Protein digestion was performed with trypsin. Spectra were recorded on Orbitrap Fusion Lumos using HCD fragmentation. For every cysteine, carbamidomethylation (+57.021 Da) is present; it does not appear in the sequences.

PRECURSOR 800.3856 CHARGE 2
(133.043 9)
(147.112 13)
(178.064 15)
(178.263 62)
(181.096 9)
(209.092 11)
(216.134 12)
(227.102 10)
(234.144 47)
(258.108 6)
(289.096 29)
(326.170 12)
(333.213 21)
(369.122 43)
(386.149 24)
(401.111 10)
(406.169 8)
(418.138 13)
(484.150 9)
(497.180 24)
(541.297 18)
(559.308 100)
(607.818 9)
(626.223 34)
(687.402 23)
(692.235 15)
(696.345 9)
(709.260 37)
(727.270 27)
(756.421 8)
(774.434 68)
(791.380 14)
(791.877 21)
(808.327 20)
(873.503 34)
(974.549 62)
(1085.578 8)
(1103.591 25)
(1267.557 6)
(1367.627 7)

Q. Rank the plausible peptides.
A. (pyro)-QPCQETVSKPEVSK, probability 99%

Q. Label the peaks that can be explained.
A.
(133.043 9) imm(C(cam))
(147.112 13) y1
(178.064 15) ?
(178.263 62) ?
(181.096 9) a2
(209.092 11) b2
(216.134 12) y2-H2O
(227.102 10) internal PE
(234.144 47) y2
(258.108 6) internal QE
(289.096 29) internal CQ
(326.170 12) internal PEV
(333.213 21) y3
(369.122 43) b3
(386.149 24) internal PCQ
(401.111 10) ?
(406.169 8) ?
(418.138 13) internal CQE
(484.150 9) ?
(497.180 24) b4
(541.297 18) y5-H2O
(559.308 100) y5
(607.818 9) y11-NH3²⁺
(626.223 34) b5
(687.402 23) y6
(692.235 15) ?
(696.345 9) y12²⁺
(709.260 37) b6-H2O
(727.270 27) b6
(756.421 8) y7-H2O
(774.434 68) y7
(791.380 14) precursor-H2O²⁺
(791.877 21) precursor-NH3²⁺
(808.327 20) b7-H2O
(873.503 34) y8
(974.549 62) y9
(1085.578 8) y10-H2O
(1103.591 25) y10
(1267.557 6) b11
(1367.627 7) ?

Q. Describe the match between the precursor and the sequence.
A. Calculation gives m/z 800.3878, hence an error of -2.7 ppm.